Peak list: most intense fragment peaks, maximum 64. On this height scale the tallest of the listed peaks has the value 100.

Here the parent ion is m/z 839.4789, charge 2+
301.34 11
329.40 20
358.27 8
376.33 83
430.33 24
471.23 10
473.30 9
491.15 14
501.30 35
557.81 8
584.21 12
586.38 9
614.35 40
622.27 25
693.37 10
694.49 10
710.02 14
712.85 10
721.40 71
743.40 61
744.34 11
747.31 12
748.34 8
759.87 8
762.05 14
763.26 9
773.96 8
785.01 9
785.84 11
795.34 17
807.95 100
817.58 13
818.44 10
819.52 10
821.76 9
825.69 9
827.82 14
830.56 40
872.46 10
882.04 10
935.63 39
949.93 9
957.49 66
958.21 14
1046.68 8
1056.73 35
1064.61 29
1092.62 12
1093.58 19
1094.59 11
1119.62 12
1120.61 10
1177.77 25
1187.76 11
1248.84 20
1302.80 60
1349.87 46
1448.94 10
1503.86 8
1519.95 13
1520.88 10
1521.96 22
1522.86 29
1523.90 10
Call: [TMT6plex]-VTALEVDVMN[Deamidated]K[TMT6plex]
Chance of being right: 99%
Alternative assignments: none found
PTMs: a TMT 6/10/11-plex tag on the N-terminus, deamidation on N10 and a TMT 6/10/11-plex tag on K11 | Theoretical neutral mass: 1676.9425 Da | Explained intensity: 60% | Backbone bonds with an ion: 9 of 10 | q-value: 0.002 | Species: Paratrimastix pyriformis | Neutral mass: 1676.943 Da
Assignments:
ion	m/z
a1	301.34
b1	329.40
y1-H2O	358.27
y1	376.33
b2	430.33
a3 or y2-H2O	473.30
y2	491.15
b3	501.30
a4	586.38
b4	614.35
y3	622.27
y4	721.40
b5	743.40
b5 iso1	744.34
y5-NH3	819.52
prec-H2O++	830.56
y6	935.63
b7	957.49
y7-H2O	1046.68
b8	1056.73
y7	1064.61
y8	1177.77
b9	1187.76
y9	1248.84
b10	1302.80
y10	1349.87

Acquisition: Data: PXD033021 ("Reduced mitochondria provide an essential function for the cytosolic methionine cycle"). Organism(s): Paratrimastix pyriformis. Conditions of this sample: material: cells; tmt channels: differential centrifugation subcellular fractions (LOPIT). Proteins were subjected to digestion with trypsin. Spectra were acquired by CID fragmentation; the instrument was Orbitrap Fusion. Expect fragment mass errors of up to 0.5 m/z.